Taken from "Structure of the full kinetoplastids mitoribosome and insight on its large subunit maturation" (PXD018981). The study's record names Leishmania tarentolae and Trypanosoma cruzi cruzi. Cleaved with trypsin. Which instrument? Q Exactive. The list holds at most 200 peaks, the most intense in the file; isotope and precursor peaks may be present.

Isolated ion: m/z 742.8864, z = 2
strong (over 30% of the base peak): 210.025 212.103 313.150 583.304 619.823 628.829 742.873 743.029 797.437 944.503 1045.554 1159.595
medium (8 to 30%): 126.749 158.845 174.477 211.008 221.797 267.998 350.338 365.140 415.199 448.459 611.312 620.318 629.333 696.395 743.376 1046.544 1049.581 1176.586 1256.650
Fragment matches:
  583.304 y_5
  696.395 y_6
  797.437 y_7
  944.503 y_8
  1045.554 y_9
  1159.595 y_10
  1256.650 y_11
  628.829 y_11++
  619.823 y_11-H2O++
  212.103 int PN
  313.150 int PNT
  629.333 y_11++ iso1
Putative peptide: LDPNTFTLYATTK [very strong, 99%]
Molecular formula: C68H105N15O22 | Cleavages seen: 7 of 12 | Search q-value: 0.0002 | Measured neutral mass: 1483.758 Da | Residues whose order the peaks leave open: L1-D2, Y9-K13